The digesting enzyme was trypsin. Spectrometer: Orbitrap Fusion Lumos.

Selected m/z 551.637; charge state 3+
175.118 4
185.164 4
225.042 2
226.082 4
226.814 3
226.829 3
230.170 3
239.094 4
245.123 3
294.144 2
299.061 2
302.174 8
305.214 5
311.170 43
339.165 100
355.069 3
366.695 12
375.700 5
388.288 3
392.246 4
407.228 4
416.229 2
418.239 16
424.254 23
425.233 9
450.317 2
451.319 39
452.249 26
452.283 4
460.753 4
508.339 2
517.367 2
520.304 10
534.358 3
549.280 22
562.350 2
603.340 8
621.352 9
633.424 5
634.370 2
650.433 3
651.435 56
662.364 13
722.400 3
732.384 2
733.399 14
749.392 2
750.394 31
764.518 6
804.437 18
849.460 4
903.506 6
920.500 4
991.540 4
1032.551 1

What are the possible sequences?
[TMTpro]-SQTEVAAIMGVSR
Confidence: 0.99

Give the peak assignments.
175.118: y1
245.123: y2-NH3
305.214: whole tag
392.246: b1
418.239: y4
520.304: b2
549.280: y5
603.340: b3-H2O
621.352: b3
662.364: y6
722.400: a4
732.384: b4-H2O
733.399: y7
750.394: b4
804.437: y8
849.460: b5
903.506: y9
920.500: b6
991.540: b7
1032.551: y10

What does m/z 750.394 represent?
At m/z 750.394: b4, corresponding to the first 4 residues (SQTE), charge 1+.